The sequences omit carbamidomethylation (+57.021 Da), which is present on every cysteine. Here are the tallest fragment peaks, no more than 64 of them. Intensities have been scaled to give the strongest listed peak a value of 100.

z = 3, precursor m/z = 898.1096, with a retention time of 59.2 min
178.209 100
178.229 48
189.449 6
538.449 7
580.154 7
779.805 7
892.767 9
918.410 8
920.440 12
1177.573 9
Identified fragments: y8 (920.440); y10 (1177.573); y16^2+ (918.410)
Interpretation: K[GG]PYQLIAQDNETEKPIDSETKM [55%] / KPYQLIAQDNETEK[GG]PIDSETKM [5%] / something else [40%]
These differ only in where the modification sits.

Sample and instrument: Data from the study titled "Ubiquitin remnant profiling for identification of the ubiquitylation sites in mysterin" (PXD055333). The sample was taken from Homo sapiens. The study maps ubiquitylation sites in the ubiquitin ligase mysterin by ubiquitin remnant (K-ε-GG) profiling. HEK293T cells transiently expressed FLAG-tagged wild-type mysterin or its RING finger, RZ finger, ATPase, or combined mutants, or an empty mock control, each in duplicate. The proteins had been digested by trypsin. The peptide ions were fragmented by HCD; the mass spectrometer was Orbitrap Fusion Lumos.